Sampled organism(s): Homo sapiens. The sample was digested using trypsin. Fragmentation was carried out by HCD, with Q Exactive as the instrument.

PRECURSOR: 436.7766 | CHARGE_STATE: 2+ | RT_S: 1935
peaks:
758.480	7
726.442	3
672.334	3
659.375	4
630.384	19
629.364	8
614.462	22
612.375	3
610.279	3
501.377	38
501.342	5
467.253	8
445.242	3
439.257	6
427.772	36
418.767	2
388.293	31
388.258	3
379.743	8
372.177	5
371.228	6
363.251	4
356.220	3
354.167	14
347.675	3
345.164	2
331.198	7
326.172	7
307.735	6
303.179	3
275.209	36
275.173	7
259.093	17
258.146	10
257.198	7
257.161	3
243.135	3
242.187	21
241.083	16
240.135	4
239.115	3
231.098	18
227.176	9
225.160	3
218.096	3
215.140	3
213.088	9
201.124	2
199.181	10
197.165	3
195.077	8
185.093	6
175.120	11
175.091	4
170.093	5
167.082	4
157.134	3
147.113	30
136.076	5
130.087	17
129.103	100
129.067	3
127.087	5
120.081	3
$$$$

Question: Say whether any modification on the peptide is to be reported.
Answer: Modifications to report: none.

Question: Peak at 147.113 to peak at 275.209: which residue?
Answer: Delta = 128.096; match: lysine (K) (residue mass 128.095).

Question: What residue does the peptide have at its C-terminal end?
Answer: Lysine (K)

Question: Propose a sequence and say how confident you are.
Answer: {"EEIIIKK": 0.98}

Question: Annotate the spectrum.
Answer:
- 147.113: y1
- 275.209: y2
- 388.293: y3
- 501.377: y4
- 614.462: y5
- 307.735: y5++
- 259.093: b2
- 372.177: b3
- 726.442: b6
- 129.103: y1-H2O
- 130.087: y1-NH3
- 257.198: y2-H2O
- 363.251: y6-H2O++
- 241.083: b2-H2O
- 354.167: b3-H2O
- 467.253: b4-H2O
- 231.098: a2
- 427.772: precursor-H2O++
- 199.181: internal II-CO
- 215.140: internal EI-CO
- 227.176: internal II
- 242.187: internal IK
- 243.135: internal EI
- 356.220: internal EII

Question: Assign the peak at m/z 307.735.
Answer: At m/z 307.735 the ion is y5++, which denotes the last 5 residues (IIIKK), charge 2+.

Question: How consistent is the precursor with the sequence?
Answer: The deviation from the calculated m/z of 436.7762 is +0.9 ppm.

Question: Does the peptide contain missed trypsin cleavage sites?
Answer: The peptide has 1, after K6.